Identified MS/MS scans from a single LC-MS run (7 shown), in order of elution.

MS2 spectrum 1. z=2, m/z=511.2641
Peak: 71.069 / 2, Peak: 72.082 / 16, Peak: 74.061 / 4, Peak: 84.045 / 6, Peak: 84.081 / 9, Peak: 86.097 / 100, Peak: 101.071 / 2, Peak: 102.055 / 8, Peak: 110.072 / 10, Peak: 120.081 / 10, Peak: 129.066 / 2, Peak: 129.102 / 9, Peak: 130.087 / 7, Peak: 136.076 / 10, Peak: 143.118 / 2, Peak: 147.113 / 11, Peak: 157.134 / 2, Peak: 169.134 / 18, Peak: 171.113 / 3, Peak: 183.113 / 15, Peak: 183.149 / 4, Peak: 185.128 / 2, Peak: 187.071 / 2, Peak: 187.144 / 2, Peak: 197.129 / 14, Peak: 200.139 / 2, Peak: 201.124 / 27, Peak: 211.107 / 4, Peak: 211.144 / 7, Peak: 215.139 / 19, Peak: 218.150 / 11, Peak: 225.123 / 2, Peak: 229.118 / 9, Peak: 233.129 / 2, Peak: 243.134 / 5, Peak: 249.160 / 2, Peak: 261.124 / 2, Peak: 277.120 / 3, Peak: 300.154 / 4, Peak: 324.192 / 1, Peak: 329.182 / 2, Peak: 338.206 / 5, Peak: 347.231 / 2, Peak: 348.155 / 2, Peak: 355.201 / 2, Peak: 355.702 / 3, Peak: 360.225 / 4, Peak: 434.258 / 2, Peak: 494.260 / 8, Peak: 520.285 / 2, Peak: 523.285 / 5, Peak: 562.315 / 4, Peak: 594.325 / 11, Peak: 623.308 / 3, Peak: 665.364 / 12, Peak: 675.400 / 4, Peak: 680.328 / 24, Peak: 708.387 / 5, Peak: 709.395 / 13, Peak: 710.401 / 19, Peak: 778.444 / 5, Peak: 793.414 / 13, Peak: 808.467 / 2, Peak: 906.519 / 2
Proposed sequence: EVLGEFEAK
Assignment confidence: very strong, 99%
Mods: none
Calculated mass: 1020.5128 Da
Error: +0.9 ppm
Matched intensity: 57%
Residues the ladder does not order: E1-V2, F6-E7
Matched peaks:
Peak: 71.069 / 2 none, Peak: 72.082 / 16 immonium V, Peak: 74.061 / 4 none, Peak: 84.045 / 6 immonium E-H2O, Peak: 84.081 / 9 immonium K-NH3, Peak: 86.097 / 100 immonium L/I, Peak: 101.071 / 2 none, Peak: 102.055 / 8 a1, Peak: 110.072 / 10 none, Peak: 120.081 / 10 immonium F, Peak: 129.066 / 2 none, Peak: 129.102 / 9 y1-H2O, Peak: 130.087 / 7 y1-NH3, Peak: 136.076 / 10 none, Peak: 143.118 / 2 LG-CO internal, Peak: 147.113 / 11 y1, Peak: 157.134 / 2 none, Peak: 169.134 / 18 none, Peak: 171.113 / 3 LG internal, Peak: 183.113 / 15 none, Peak: 183.149 / 4 none, Peak: 185.128 / 2 none, Peak: 187.071 / 2 GE internal, Peak: 187.144 / 2 none, Peak: 197.129 / 14 none, Peak: 200.139 / 2 y2-H2O, Peak: 201.124 / 27 a2, Peak: 211.107 / 4 b2-H2O, Peak: 211.144 / 7 none, Peak: 215.139 / 19 none, Peak: 218.150 / 11 y2, Peak: 225.123 / 2 none, Peak: 229.118 / 9 b2, Peak: 233.129 / 2 none, Peak: 243.134 / 5 none, Peak: 249.160 / 2 none, Peak: 261.124 / 2 none, Peak: 277.120 / 3 EF internal, Peak: 300.154 / 4 LGE internal, Peak: 324.192 / 1 b3-H2O, Peak: 329.182 / 2 y3-H2O, Peak: 338.206 / 5 none, Peak: 347.231 / 2 none, Peak: 348.155 / 2 FEA internal, Peak: 355.201 / 2 none, Peak: 355.702 / 3 none, Peak: 360.225 / 4 none, Peak: 434.258 / 2 none, Peak: 494.260 / 8 y4, Peak: 520.285 / 2 none, Peak: 523.285 / 5 none, Peak: 562.315 / 4 none, Peak: 594.325 / 11 none, Peak: 623.308 / 3 y5, Peak: 665.364 / 12 none, Peak: 675.400 / 4 none, Peak: 680.328 / 24 y6, Peak: 708.387 / 5 none, Peak: 709.395 / 13 none, Peak: 710.401 / 19 none, Peak: 778.444 / 5 none, Peak: 793.414 / 13 y7, Peak: 808.467 / 2 none, Peak: 906.519 / 2 none

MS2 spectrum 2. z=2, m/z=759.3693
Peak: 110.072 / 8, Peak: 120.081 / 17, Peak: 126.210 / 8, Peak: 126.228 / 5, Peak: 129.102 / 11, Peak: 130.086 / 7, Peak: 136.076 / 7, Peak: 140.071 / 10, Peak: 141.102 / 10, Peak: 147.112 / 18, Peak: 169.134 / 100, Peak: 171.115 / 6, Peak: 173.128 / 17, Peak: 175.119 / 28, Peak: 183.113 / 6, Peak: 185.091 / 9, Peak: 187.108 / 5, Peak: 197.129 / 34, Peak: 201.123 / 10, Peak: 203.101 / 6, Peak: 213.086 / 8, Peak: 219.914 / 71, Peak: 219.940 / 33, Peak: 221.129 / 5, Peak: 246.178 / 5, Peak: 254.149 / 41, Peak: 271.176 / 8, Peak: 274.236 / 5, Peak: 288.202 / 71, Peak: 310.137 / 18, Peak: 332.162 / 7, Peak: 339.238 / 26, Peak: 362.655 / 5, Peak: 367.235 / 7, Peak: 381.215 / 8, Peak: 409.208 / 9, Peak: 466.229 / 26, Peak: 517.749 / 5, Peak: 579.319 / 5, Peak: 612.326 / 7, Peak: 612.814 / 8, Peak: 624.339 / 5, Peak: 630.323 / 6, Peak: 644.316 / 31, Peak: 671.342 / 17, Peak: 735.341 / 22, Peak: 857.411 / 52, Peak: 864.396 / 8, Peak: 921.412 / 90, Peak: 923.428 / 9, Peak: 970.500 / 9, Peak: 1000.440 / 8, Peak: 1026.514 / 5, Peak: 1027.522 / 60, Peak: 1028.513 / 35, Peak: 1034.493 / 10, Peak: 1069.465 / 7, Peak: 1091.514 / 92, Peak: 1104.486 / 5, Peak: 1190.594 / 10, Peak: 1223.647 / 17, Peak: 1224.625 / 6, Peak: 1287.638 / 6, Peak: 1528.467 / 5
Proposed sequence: ETPVGLGEAM[Oxidation]NDIR
Assignment confidence: very strong, 99%
Mods: oxidation on M10
Calculated mass: 1516.7192 Da
Error: +3.2 ppm
Matched intensity: 53%
Residues the ladder does not order: E1-T2, A9-D12
Matched peaks:
Peak: 110.072 / 8 none, Peak: 120.081 / 17 none, Peak: 126.210 / 8 none, Peak: 126.228 / 5 none, Peak: 129.102 / 11 none, Peak: 130.086 / 7 none, Peak: 136.076 / 7 none, Peak: 140.071 / 10 none, Peak: 141.102 / 10 none, Peak: 147.112 / 18 none, Peak: 169.134 / 100 none, Peak: 171.115 / 6 none, Peak: 173.128 / 17 none, Peak: 175.119 / 28 y1, Peak: 183.113 / 6 none, Peak: 185.091 / 9 none, Peak: 187.108 / 5 none, Peak: 197.129 / 34 none, Peak: 201.123 / 10 none, Peak: 203.101 / 6 a2, Peak: 213.086 / 8 b2-H2O, Peak: 219.914 / 71 none, Peak: 219.940 / 33 none, Peak: 221.129 / 5 none, Peak: 246.178 / 5 none, Peak: 254.149 / 41 PVG internal, Peak: 271.176 / 8 y2-NH3, Peak: 274.236 / 5 none, Peak: 288.202 / 71 y2, Peak: 310.137 / 18 b3-H2O, Peak: 332.162 / 7 none, Peak: 339.238 / 26 none, Peak: 362.655 / 5 none, Peak: 367.235 / 7 PVGL internal, Peak: 381.215 / 8 none, Peak: 409.208 / 9 b4-H2O, Peak: 466.229 / 26 b5-H2O, Peak: 517.749 / 5 y9 2+, Peak: 579.319 / 5 b6-H2O, Peak: 612.326 / 7 y12-CH4SO 2+, Peak: 612.814 / 8 none, Peak: 624.339 / 5 none, Peak: 630.323 / 6 none, Peak: 644.316 / 31 y12 2+, Peak: 671.342 / 17 y6-CH4SO, Peak: 735.341 / 22 y6, Peak: 857.411 / 52 y8-CH4SO, Peak: 864.396 / 8 y7, Peak: 921.412 / 90 y8, Peak: 923.428 / 9 none, Peak: 970.500 / 9 y9-CH4SO, Peak: 1000.440 / 8 none, Peak: 1026.514 / 5 none, Peak: 1027.522 / 60 y10-CH4SO, Peak: 1028.513 / 35 none, Peak: 1034.493 / 10 y9, Peak: 1069.465 / 7 none, Peak: 1091.514 / 92 y10, Peak: 1104.486 / 5 none, Peak: 1190.594 / 10 y11, Peak: 1223.647 / 17 none, Peak: 1224.625 / 6 none, Peak: 1287.638 / 6 y12, Peak: 1528.467 / 5 none

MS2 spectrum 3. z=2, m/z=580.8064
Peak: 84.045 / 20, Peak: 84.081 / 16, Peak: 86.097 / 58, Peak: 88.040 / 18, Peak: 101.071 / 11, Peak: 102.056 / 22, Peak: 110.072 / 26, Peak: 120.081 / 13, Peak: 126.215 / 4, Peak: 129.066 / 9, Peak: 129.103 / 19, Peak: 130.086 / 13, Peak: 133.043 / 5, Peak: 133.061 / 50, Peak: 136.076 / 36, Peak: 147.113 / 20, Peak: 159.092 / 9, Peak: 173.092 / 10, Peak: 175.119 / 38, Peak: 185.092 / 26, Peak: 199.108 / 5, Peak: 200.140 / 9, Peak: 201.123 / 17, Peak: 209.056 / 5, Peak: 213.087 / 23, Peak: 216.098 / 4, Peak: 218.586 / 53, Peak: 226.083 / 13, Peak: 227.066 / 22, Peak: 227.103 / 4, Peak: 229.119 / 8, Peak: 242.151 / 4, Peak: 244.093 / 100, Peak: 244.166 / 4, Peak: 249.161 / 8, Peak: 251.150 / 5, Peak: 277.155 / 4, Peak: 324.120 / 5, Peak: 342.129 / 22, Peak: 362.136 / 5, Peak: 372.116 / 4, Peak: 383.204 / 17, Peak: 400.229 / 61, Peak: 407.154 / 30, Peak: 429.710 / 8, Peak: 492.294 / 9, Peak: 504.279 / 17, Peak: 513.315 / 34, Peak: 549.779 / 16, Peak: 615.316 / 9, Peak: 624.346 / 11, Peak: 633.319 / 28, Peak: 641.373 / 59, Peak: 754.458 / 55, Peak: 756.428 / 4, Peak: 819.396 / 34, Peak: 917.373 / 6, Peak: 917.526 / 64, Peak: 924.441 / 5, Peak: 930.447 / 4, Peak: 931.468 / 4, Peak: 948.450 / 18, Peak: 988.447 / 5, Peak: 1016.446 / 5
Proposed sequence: DQYLQLPQR
Assignment confidence: very strong, 99%
Mods: none
Calculated mass: 1159.5986 Da
Error: -0.3 ppm
Matched intensity: 53%
Residues the ladder does not order: D1-Q2, P7-Q8
Matched peaks:
Peak: 84.045 / 20 immonium Q-NH3, Peak: 84.081 / 16 none, Peak: 86.097 / 58 immonium L/I, Peak: 88.040 / 18 a1, Peak: 101.071 / 11 immonium Q, Peak: 102.056 / 22 none, Peak: 110.072 / 26 none, Peak: 120.081 / 13 none, Peak: 126.215 / 4 none, Peak: 129.066 / 9 none, Peak: 129.103 / 19 none, Peak: 130.086 / 13 none, Peak: 133.043 / 5 none, Peak: 133.061 / 50 none, Peak: 136.076 / 36 immonium Y, Peak: 147.113 / 20 none, Peak: 159.092 / 9 none, Peak: 173.092 / 10 none, Peak: 175.119 / 38 y1, Peak: 185.092 / 26 none, Peak: 199.108 / 5 none, Peak: 200.140 / 9 none, Peak: 201.123 / 17 none, Peak: 209.056 / 5 none, Peak: 213.087 / 23 none, Peak: 216.098 / 4 a2, Peak: 218.586 / 53 none, Peak: 226.083 / 13 b2-H2O, Peak: 227.066 / 22 b2-NH3, Peak: 227.103 / 4 none, Peak: 229.119 / 8 none, Peak: 242.151 / 4 LQ internal, Peak: 244.093 / 100 b2, Peak: 244.166 / 4 none, Peak: 249.161 / 8 YL-CO internal, Peak: 251.150 / 5 none, Peak: 277.155 / 4 YL internal, Peak: 324.120 / 5 none, Peak: 342.129 / 22 none, Peak: 362.136 / 5 none, Peak: 372.116 / 4 none, Peak: 383.204 / 17 y3-NH3, Peak: 400.229 / 61 y3, Peak: 407.154 / 30 b3, Peak: 429.710 / 8 none, Peak: 492.294 / 9 none, Peak: 504.279 / 17 none, Peak: 513.315 / 34 y4, Peak: 549.779 / 16 none, Peak: 615.316 / 9 none, Peak: 624.346 / 11 y5-NH3, Peak: 633.319 / 28 none, Peak: 641.373 / 59 y5, Peak: 754.458 / 55 y6, Peak: 756.428 / 4 none, Peak: 819.396 / 34 none, Peak: 917.373 / 6 none, Peak: 917.526 / 64 y7, Peak: 924.441 / 5 none, Peak: 930.447 / 4 none, Peak: 931.468 / 4 none, Peak: 948.450 / 18 none, Peak: 988.447 / 5 none, Peak: 1016.446 / 5 none

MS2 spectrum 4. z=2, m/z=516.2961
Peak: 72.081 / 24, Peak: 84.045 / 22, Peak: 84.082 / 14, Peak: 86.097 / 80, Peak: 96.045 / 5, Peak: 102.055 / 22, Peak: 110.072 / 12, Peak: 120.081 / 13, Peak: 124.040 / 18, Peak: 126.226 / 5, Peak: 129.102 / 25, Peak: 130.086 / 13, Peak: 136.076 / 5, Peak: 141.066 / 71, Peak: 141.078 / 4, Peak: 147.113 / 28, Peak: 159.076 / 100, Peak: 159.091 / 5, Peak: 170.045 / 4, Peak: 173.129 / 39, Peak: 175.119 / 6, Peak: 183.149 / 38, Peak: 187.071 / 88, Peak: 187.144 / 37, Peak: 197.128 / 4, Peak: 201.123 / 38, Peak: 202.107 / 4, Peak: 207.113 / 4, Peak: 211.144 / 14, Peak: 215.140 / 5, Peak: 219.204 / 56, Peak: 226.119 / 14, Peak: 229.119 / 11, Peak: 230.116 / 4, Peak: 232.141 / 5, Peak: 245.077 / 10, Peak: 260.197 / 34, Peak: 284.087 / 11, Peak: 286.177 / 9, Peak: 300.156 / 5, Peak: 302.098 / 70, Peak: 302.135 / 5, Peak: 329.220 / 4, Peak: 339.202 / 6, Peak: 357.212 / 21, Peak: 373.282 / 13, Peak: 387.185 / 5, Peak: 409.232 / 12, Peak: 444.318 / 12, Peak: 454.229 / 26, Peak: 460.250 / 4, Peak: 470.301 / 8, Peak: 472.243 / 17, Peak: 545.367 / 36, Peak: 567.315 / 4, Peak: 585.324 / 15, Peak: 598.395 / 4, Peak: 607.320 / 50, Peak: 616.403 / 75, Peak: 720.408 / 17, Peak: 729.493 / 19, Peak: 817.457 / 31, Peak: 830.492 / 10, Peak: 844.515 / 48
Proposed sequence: TIPIFVEGR
Assignment confidence: strong, 95%
Mods: none
Calculated mass: 1030.5811 Da
Error: -3.4 ppm
Matched intensity: 23%
Residues the ladder does not order: T1-I2, V6-E7
Matched peaks:
Peak: 72.081 / 24 immonium V, Peak: 84.045 / 22 immonium E-H2O, Peak: 84.082 / 14 none, Peak: 86.097 / 80 immonium L/I, Peak: 96.045 / 5 none, Peak: 102.055 / 22 immonium E, Peak: 110.072 / 12 none, Peak: 120.081 / 13 immonium F, Peak: 124.040 / 18 none, Peak: 126.226 / 5 none, Peak: 129.102 / 25 none, Peak: 130.086 / 13 none, Peak: 136.076 / 5 none, Peak: 141.066 / 71 none, Peak: 141.078 / 4 none, Peak: 147.113 / 28 none, Peak: 159.076 / 100 none, Peak: 159.091 / 5 none, Peak: 170.045 / 4 none, Peak: 173.129 / 39 none, Peak: 175.119 / 6 y1, Peak: 183.149 / 38 none, Peak: 187.071 / 88 none, Peak: 187.144 / 37 a2, Peak: 197.128 / 4 b2-H2O, Peak: 201.123 / 38 none, Peak: 202.107 / 4 none, Peak: 207.113 / 4 none, Peak: 211.144 / 14 none, Peak: 215.140 / 5 b2, Peak: 219.204 / 56 none, Peak: 226.119 / 14 none, Peak: 229.119 / 11 none, Peak: 230.116 / 4 none, Peak: 232.141 / 5 y2, Peak: 245.077 / 10 none, Peak: 260.197 / 34 none, Peak: 284.087 / 11 none, Peak: 286.177 / 9 none, Peak: 300.156 / 5 none, Peak: 302.098 / 70 none, Peak: 302.135 / 5 none, Peak: 329.220 / 4 none, Peak: 339.202 / 6 none, Peak: 357.212 / 21 none, Peak: 373.282 / 13 none, Peak: 387.185 / 5 none, Peak: 409.232 / 12 y7 2+, Peak: 444.318 / 12 none, Peak: 454.229 / 26 none, Peak: 460.250 / 4 y4, Peak: 470.301 / 8 none, Peak: 472.243 / 17 none, Peak: 545.367 / 36 none, Peak: 567.315 / 4 none, Peak: 585.324 / 15 none, Peak: 598.395 / 4 none, Peak: 607.320 / 50 y5, Peak: 616.403 / 75 none, Peak: 720.408 / 17 y6, Peak: 729.493 / 19 none, Peak: 817.457 / 31 y7, Peak: 830.492 / 10 none, Peak: 844.515 / 48 none
Likely also present: GEDLATAILK [z=2] - y1 147.113, b2 187.071, y2 260.197, b3 302.098, y3 373.282, y4 444.318, y5 545.367, y6 616.403, y7 729.493, y8 844.515

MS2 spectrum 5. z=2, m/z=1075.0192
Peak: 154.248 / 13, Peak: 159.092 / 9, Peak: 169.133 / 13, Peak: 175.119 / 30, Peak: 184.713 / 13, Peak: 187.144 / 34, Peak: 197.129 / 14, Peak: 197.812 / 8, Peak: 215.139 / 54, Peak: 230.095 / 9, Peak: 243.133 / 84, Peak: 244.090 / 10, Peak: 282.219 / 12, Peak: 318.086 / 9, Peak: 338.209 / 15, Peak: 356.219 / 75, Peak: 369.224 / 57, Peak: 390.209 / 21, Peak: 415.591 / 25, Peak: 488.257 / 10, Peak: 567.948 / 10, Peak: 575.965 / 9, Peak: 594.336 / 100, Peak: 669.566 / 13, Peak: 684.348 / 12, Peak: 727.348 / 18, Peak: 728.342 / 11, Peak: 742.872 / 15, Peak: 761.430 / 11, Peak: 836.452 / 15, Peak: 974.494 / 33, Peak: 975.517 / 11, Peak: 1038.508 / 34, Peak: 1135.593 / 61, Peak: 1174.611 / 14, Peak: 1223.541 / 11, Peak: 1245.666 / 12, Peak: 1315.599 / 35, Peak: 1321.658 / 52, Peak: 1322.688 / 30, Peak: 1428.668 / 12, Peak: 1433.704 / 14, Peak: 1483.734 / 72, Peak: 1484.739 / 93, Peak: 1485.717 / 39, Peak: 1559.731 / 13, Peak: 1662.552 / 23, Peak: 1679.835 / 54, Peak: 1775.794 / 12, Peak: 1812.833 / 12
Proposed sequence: TIGDFMYWGNQEIPQPPR
Assignment confidence: strong, 90%
Mods: none
Calculated mass: 2148.0099 Da
Error: +6.5 ppm
Matched intensity: 39%
Residues the ladder does not order: T1-I2, G3-M6, G9-Q11, E12-I13, P14-Q15
Matched peaks:
Peak: 154.248 / 13 none, Peak: 159.092 / 9 immonium W, Peak: 169.133 / 13 none, Peak: 175.119 / 30 y1, Peak: 184.713 / 13 none, Peak: 187.144 / 34 a2, Peak: 197.129 / 14 b2-H2O, Peak: 197.812 / 8 none, Peak: 215.139 / 54 b2, Peak: 230.095 / 9 none, Peak: 243.133 / 84 none, Peak: 244.090 / 10 none, Peak: 282.219 / 12 none, Peak: 318.086 / 9 none, Peak: 338.209 / 15 none, Peak: 356.219 / 75 none, Peak: 369.224 / 57 y3, Peak: 390.209 / 21 none, Peak: 415.591 / 25 none, Peak: 488.257 / 10 none, Peak: 567.948 / 10 none, Peak: 575.965 / 9 none, Peak: 594.336 / 100 y5, Peak: 669.566 / 13 none, Peak: 684.348 / 12 none, Peak: 727.348 / 18 none, Peak: 728.342 / 11 none, Peak: 742.872 / 15 y12 2+, Peak: 761.430 / 11 none, Peak: 836.452 / 15 y7, Peak: 974.494 / 33 none, Peak: 975.517 / 11 none, Peak: 1038.508 / 34 none, Peak: 1135.593 / 61 y10, Peak: 1174.611 / 14 none, Peak: 1223.541 / 11 none, Peak: 1245.666 / 12 none, Peak: 1315.599 / 35 none, Peak: 1321.658 / 52 y11, Peak: 1322.688 / 30 none, Peak: 1428.668 / 12 none, Peak: 1433.704 / 14 none, Peak: 1483.734 / 72 none, Peak: 1484.739 / 93 y12, Peak: 1485.717 / 39 none, Peak: 1559.731 / 13 none, Peak: 1662.552 / 23 none, Peak: 1679.835 / 54 none, Peak: 1775.794 / 12 none, Peak: 1812.833 / 12 none

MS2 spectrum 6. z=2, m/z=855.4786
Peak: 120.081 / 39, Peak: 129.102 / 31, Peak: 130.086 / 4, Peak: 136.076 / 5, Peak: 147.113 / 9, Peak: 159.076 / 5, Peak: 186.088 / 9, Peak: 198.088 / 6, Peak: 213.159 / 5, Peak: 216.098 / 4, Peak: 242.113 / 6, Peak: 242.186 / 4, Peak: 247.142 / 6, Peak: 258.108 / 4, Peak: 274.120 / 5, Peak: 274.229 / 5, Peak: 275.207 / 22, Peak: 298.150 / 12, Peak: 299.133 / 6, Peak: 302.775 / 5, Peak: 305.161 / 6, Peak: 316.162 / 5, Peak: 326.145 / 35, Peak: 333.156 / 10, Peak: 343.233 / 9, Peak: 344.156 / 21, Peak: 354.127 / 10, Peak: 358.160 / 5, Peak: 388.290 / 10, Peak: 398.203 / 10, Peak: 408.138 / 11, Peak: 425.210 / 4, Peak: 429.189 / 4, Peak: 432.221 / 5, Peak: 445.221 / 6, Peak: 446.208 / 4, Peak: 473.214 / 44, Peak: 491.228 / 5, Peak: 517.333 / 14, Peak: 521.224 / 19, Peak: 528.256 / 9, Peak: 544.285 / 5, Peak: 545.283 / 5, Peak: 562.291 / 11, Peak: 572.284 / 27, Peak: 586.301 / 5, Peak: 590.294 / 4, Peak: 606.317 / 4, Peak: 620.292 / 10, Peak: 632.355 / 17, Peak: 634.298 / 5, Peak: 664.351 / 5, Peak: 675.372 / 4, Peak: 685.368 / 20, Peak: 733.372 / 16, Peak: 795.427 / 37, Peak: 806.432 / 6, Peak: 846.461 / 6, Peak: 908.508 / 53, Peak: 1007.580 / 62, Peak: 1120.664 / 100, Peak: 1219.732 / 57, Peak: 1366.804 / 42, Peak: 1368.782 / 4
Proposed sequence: GTGGAFVLVLYDEIKK
Assignment confidence: very strong, 99%
Mods: none
Calculated mass: 1708.9400 Da
Error: +1.6 ppm
Matched intensity: 80%
Residues the ladder does not order: G1-T2, G4-A5
Matched peaks:
Peak: 120.081 / 39 immonium F, Peak: 129.102 / 31 y1-H2O, Peak: 130.086 / 4 y1-NH3, Peak: 136.076 / 5 immonium Y, Peak: 147.113 / 9 y1, Peak: 159.076 / 5 b2, Peak: 186.088 / 9 GGA internal, Peak: 198.088 / 6 b3-H2O, Peak: 213.159 / 5 VL internal, Peak: 216.098 / 4 b3, Peak: 242.113 / 6 none, Peak: 242.186 / 4 IK internal, Peak: 247.142 / 6 FV internal, Peak: 258.108 / 4 none, Peak: 274.120 / 5 none, Peak: 274.229 / 5 none, Peak: 275.207 / 22 y2, Peak: 298.150 / 12 none, Peak: 299.133 / 6 none, Peak: 302.775 / 5 none, Peak: 305.161 / 6 none, Peak: 316.162 / 5 a5, Peak: 326.145 / 35 b5-H2O, Peak: 333.156 / 10 GGAF internal, Peak: 343.233 / 9 none, Peak: 344.156 / 21 b5, Peak: 354.127 / 10 none, Peak: 358.160 / 5 DEI internal, Peak: 388.290 / 10 y3, Peak: 398.203 / 10 none, Peak: 408.138 / 11 YDE internal, Peak: 425.210 / 4 none, Peak: 429.189 / 4 none, Peak: 432.221 / 5 none, Peak: 445.221 / 6 none, Peak: 446.208 / 4 none, Peak: 473.214 / 44 b6-H2O, Peak: 491.228 / 5 b6, Peak: 517.333 / 14 y4, Peak: 521.224 / 19 LYDE internal, Peak: 528.256 / 9 none, Peak: 544.285 / 5 none, Peak: 545.283 / 5 none, Peak: 562.291 / 11 none, Peak: 572.284 / 27 b7-H2O, Peak: 586.301 / 5 none, Peak: 590.294 / 4 b7, Peak: 606.317 / 4 none, Peak: 620.292 / 10 none, Peak: 632.355 / 17 y5, Peak: 634.298 / 5 none, Peak: 664.351 / 5 none, Peak: 675.372 / 4 none, Peak: 685.368 / 20 b8-H2O, Peak: 733.372 / 16 none, Peak: 795.427 / 37 y6, Peak: 806.432 / 6 none, Peak: 846.461 / 6 prec-H2O 2+, Peak: 908.508 / 53 y7, Peak: 1007.580 / 62 y8, Peak: 1120.664 / 100 y9, Peak: 1219.732 / 57 y10, Peak: 1366.804 / 42 y11, Peak: 1368.782 / 4 none

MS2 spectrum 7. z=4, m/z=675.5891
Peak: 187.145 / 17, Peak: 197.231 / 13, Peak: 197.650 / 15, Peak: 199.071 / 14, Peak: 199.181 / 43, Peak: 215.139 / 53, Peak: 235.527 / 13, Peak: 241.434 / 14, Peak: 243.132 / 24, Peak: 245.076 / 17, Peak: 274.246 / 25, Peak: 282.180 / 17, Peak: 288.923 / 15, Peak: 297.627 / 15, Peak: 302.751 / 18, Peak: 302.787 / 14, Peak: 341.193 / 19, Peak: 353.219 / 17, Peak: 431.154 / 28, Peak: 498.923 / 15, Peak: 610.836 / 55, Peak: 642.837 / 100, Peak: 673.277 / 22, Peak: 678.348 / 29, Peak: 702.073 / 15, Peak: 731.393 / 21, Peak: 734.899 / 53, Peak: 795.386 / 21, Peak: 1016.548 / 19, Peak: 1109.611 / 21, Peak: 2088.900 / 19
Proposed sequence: DEWLEWSATLLAPALAHHM[Oxidation]AVGHK
Assignment confidence: strong, 90%
Mods: oxidation on M19
Calculated mass: 2698.3326 Da
Error: -2.0 ppm
Matched intensity: 51%
Residues the ladder does not order: D1-E2, L4-E5, W6-L10, P13-H17, H18-V21, G22-K24
Matched peaks:
Peak: 187.145 / 17 none, Peak: 197.231 / 13 none, Peak: 197.650 / 15 none, Peak: 199.071 / 14 none, Peak: 199.181 / 43 none, Peak: 215.139 / 53 none, Peak: 235.527 / 13 none, Peak: 241.434 / 14 none, Peak: 243.132 / 24 none, Peak: 245.076 / 17 b2, Peak: 274.246 / 25 none, Peak: 282.180 / 17 LAP internal, Peak: 288.923 / 15 none, Peak: 297.627 / 15 none, Peak: 302.751 / 18 none, Peak: 302.787 / 14 none, Peak: 341.193 / 19 y3, Peak: 353.219 / 17 LAPA internal, Peak: 431.154 / 28 b3, Peak: 498.923 / 15 none, Peak: 610.836 / 55 y12-CH4SO 2+, Peak: 642.837 / 100 y12 2+, Peak: 673.277 / 22 b5, Peak: 678.348 / 29 y13 2+, Peak: 702.073 / 15 none, Peak: 731.393 / 21 y7-CH4SO, Peak: 734.899 / 53 y14 2+, Peak: 795.386 / 21 y7, Peak: 1016.548 / 19 none, Peak: 1109.611 / 21 none, Peak: 2088.900 / 19 none

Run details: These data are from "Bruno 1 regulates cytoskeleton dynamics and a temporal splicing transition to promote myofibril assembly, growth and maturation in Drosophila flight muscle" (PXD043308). The material is from Drosophila melanogaster. Recorded for this sample: material: flight muscle. Cleaved with trypsin. Fragmentation was carried out by HCD, with Q Exactive HF as the instrument.